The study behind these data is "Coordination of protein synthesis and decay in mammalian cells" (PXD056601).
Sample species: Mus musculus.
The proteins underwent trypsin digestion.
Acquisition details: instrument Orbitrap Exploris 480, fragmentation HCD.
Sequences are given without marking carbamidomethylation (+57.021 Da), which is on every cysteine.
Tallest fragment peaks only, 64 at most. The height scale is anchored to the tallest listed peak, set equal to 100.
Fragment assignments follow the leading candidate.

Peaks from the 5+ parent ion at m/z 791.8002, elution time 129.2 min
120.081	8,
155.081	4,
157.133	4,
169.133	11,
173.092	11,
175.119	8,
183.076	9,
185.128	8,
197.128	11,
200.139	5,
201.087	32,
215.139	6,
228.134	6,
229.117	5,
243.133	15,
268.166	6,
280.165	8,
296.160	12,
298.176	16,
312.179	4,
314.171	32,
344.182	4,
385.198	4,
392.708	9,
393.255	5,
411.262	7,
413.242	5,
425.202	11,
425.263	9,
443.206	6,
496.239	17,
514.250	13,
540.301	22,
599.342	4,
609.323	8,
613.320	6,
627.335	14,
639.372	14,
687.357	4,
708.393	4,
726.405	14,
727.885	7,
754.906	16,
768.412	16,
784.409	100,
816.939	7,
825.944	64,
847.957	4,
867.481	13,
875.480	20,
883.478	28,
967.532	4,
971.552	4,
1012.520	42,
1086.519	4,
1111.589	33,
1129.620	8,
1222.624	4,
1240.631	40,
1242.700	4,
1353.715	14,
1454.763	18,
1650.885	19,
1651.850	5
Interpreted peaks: 175.119 y1 +R | 1086.519 y9 | 754.906 y13^2 | 847.957 y15^2 +SV | 120.081 imm F
Proposed peptide: EYLQCLHFDCLLDGGVINLSVPIVLTATHEDKER (prob. 60%); else anything else (prob. 40%)
Measured neutral mass: 3953.965 Da
Likely interfering peptide: EALEALVPVTIEVEVPFDLHR, 3+, precursor 792.77. Ions: 201.087 b2 | 312.179 y2 | 314.171 b3 | 425.263 y3 | 514.250 b5 | 627.335 b6 | 687.357 y5 | 726.405 b7 | 784.409 y6 | 883.478 y7 | 1012.520 y8 | 1111.589 y9 | 1240.631 y10 | 1353.715 y11 | 1454.763 y12 | 1650.885 y14